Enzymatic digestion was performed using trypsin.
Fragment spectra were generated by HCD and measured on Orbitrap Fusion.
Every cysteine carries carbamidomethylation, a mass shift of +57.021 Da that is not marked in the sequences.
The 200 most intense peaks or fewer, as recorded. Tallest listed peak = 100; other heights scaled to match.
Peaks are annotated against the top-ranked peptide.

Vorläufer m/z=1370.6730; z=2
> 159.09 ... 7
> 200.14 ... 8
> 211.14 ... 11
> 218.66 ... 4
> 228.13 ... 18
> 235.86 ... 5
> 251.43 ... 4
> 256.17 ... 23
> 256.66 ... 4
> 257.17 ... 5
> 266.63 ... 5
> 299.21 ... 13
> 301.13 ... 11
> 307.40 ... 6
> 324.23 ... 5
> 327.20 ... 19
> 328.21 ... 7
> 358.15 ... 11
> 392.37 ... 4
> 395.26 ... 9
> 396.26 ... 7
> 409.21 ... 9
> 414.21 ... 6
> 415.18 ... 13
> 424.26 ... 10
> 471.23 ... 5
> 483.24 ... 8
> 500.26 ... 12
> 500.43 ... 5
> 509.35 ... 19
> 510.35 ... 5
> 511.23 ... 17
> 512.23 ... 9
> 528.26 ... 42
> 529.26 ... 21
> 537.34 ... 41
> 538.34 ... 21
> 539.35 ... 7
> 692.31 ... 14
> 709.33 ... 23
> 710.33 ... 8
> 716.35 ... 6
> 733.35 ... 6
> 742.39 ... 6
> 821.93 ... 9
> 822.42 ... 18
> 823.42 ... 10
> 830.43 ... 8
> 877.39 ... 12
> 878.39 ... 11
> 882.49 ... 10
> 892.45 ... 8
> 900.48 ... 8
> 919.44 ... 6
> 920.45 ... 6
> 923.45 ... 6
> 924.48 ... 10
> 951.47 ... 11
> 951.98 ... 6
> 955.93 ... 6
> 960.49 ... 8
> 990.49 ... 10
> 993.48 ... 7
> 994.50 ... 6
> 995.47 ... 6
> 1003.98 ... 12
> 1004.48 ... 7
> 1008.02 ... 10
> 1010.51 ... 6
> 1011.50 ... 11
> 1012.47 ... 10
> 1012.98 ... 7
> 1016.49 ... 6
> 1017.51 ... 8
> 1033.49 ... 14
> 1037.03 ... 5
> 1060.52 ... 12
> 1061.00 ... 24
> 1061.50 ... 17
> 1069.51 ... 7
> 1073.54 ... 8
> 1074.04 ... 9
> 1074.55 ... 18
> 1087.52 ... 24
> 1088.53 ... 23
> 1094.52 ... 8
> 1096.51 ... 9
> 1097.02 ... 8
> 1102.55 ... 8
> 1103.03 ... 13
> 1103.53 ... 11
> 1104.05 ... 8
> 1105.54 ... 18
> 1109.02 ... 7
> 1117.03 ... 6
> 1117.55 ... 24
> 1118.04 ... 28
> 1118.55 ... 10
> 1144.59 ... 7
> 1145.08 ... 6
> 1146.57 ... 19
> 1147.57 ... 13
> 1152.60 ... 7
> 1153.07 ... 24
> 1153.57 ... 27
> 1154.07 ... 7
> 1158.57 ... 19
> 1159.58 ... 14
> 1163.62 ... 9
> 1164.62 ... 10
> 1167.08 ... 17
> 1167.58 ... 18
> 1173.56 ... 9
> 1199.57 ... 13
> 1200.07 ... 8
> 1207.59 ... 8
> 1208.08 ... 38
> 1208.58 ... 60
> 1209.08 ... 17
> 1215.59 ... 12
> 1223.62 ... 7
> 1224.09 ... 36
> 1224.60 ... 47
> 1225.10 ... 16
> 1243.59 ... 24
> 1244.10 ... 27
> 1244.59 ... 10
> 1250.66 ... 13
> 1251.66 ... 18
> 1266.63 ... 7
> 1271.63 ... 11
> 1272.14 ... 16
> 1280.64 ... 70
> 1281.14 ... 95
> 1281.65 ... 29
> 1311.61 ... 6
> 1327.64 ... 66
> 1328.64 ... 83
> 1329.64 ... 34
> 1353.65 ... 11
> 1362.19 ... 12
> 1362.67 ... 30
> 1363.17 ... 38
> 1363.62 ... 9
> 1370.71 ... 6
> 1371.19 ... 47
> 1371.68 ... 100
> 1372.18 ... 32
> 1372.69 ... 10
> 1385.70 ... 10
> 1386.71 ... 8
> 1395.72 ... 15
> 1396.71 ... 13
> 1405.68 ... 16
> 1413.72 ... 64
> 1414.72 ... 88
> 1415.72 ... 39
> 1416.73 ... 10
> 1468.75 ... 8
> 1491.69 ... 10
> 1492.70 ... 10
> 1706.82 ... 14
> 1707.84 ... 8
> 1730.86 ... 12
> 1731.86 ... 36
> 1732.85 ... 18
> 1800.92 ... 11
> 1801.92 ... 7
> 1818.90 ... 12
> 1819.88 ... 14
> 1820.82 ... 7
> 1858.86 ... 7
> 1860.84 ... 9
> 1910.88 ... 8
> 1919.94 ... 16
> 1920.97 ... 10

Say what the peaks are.
409.21 is y3; 709.33 is y6; 822.42 is y7; 1010.51 is y9; 1173.56 is y10; 1327.64 is y12; 1858.86 is y17; 1207.59 is y22 2+; 256.17 is b3; 327.20 is b4; 424.26 is b5; 537.34 is b6; 1163.62 is b12; 1250.66 is b13; 1413.72 is b14; 1730.86 is b17; 1073.54 is b22 2+; 692.31 is y6-NH3; 993.48 is y9-NH3; 1395.72 is b14-H2O; 1271.63 is b25-NH3 2+; 299.21 is a4; 396.26 is a5; 509.35 is a6; 228.13 is internal GVA; 301.13 is internal GGW; 358.15 is internal GWN; 414.21 is internal WNL; 415.18 is internal GGWN; 471.23 is internal GWNL; 159.09 is imm(W); 257.17 is b3 13C; 328.21 is b4 13C; 510.35 is a6 13C; 538.34 is b6 13C; 539.35 is b6 13C2; 710.33 is y6 13C; 1074.04 is b22 2+ 13C; 1164.62 is b12 13C; 1251.66 is b13 13C; 1272.14 is b25-NH3 2+ 13C; 1328.64 is y12 13C; 1329.64 is y12 13C2; 1396.71 is b14-H2O 13C; 1414.72 is b14 13C; 1415.72 is b14 13C2; 1416.73 is b14 13C3

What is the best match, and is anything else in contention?
VGVAPLPTFSGHSYPGYSTIGGWNLY (99%)

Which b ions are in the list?
b3, b4, b5, b6, b12, b13, b14, b17 and b22.

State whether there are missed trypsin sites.
No missed sites.

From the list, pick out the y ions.
y3, y6, y7, y9, y10, y12, y17 and y22.

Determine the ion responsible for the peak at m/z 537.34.
For m/z 537.34, the assignment is b6: the first 6 residues (VGVAPL), charge 1+.